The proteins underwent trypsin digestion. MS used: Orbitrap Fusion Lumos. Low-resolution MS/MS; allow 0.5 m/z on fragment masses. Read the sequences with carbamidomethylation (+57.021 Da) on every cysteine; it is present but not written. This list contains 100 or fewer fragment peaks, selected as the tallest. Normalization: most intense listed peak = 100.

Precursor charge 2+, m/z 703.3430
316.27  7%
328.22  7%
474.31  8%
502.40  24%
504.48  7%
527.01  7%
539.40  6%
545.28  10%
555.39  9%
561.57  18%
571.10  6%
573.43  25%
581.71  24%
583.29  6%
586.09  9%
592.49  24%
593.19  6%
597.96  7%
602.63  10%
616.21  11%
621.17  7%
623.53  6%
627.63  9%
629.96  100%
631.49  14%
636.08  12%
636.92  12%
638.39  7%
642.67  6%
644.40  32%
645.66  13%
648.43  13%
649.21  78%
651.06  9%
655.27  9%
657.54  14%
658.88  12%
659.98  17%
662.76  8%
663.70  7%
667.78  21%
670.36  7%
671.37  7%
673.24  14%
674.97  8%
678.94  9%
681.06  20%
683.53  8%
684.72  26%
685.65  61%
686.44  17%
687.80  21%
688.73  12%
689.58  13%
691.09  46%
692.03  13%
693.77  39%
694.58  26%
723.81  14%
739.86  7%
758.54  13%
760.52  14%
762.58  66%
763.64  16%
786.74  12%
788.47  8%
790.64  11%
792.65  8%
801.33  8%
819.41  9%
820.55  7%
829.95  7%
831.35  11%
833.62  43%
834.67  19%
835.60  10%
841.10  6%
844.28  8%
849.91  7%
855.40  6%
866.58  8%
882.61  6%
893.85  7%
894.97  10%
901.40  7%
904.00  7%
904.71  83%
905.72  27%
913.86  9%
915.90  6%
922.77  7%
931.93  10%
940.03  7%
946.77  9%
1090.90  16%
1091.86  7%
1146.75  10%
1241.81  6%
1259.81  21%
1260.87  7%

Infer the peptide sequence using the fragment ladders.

The precursor at m/z 703.3430, charge 2+, has a neutral mass of 1404.671 Da.

y series, reading in from the C-terminus, initial value water plus a proton (19.018):
y 504.48: +485.46 = an unassigned stretch
y 561.57: +57.09 = G
y 648.43: +86.86 = S
y 762.58: +114.15 = a gap consistent with N, or G + G
y 833.62: +71.04 = A
y 904.71: +71.09 = A
y 1090.90: +186.19 = W
Last y -> MH+ (whole peptide): 314.78 = a gap that may be E + W (this step gives no order)

b ladder as read from the N-terminus, with a proton (1.007) as the base:
b 316.27: +315.26 = a gap that may be E + W (this step gives no order)
b 502.40: +186.13 = W
b 573.43: +71.03 = A
b 644.40: +70.97 = A
b 758.54: +114.14 = a gap consistent with N, or G + G
b 1146.75: +388.21 = an unassigned stretch
b 1259.81: +113.06 = L/I
Last b ion to whole peptide (MH+, less water): 127.86 = K/Q

Across the two ladders, b 1146.75 to the complement of y 504.48: 244.54 = a gap that may be D + E, or F + P, or L/I + M, or M(+15.99) + P (this step gives no order)

What the steps support is [gap 315.26]WAA[gap 114.14]SG[gap 244.54]L(K/Q); they leave the rest open. L = Leu or Ile.

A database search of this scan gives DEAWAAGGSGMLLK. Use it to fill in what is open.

315.26 = DEA (calculated 315.107)
114.14 = GG (calculated 114.043)
244.54 = ML (calculated 244.125)
The whole peptide comes to 1404.671 Da, against 1404.671 measured.

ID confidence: 0.99
Interpreted peaks: 504.48 = y4+ | 561.57 = y5+ | 648.43 = y6+ | 762.58 = y8+ | 833.62 = y9+ | 904.71 = y10+ | 1090.90 = y11+ | 581.71 = y12++ | 316.27 = b3+ | 502.40 = b4+ | 573.43 = b5+ | 644.40 = b6+ | 758.54 = b8+ | 1146.75 = b12+ | 1259.81 = b13+ | 631.49 = y6-NH3+ | 555.39 = b5-H2O+ | 683.53 = b7-H2O+ | 1241.81 = b13-H2O+ | 474.31 = a4+ | 763.64 = y8+ 13C | 834.67 = y9+ 13C | 905.72 = y10+ 13C | 1091.86 = y11+ 13C | 1260.87 = b13+ 13C